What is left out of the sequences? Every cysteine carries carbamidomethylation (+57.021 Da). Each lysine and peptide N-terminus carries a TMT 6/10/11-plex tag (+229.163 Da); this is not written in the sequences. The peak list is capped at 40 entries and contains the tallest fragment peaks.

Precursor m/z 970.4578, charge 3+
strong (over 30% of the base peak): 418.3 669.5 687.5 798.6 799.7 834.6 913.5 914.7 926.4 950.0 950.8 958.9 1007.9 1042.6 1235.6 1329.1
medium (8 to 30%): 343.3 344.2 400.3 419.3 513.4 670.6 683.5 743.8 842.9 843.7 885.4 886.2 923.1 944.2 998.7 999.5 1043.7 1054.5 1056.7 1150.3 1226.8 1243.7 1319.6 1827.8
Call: LGLGLDDESNNQQAAATQS[+79.9663]PGDSRR - high
Modified residues: phosphorylation on S19; Mass error: +0.0 ppm; Explained intensity: 59%; Source protein: Histone acetyltransferase p300 (EP300, Q09472); Residues: 1708-1732; Species: Homo sapiens; Measured neutral mass: 2908.352 Da; Residues the ladder does not order: G4-L5, S9-N10, N11-Q12, Q13-A14, A15-S19, P20-D22, S23-R25
Assignments: 418.3: y3, 687.5: y6, 344.2: y6²⁺, 998.7: y18²⁺, 1056.7: y19²⁺, 343.3: b1, 400.3: b2, 513.4: b3, 683.5: b5, 913.5: b7, 1042.6: b8, 1243.7: b10, 743.8: b12²⁺, 842.9: b14²⁺, 885.4: y17-H3PO4²⁺, 950.0: y18-H3PO4²⁺, 1150.3: y22-H3PO4²⁺, 1235.6: y24-H3PO4²⁺, 1319.6: b24-H3PO4²⁺, 798.6: b6 or b13-H2O²⁺, 419.3: y3+i, 914.7: b7+i, 1043.7: b8+i

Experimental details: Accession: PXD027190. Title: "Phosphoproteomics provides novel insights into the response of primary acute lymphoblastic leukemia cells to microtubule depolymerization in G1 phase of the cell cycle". The sample is from Homo sapiens. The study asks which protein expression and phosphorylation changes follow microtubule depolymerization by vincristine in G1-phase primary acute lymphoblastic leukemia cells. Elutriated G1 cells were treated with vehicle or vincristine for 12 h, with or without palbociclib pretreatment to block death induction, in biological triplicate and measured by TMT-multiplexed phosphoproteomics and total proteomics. Conditions of this sample: strain: ALL-5 primary acute lymphoblastic leukemia cells; material: cells (G1 phase, elutriated); health: acute lymphoblastic leukemia; medium: Iscove's Modified Dulbecco's Medium with supplements; extract: phosphopeptide enriched (TiO2 and Fe-NTA). Digestion was done with trypsin. The experiment used Orbitrap Fusion Lumos as its mass spectrometer. Fragment tolerance: 0.5 m/z.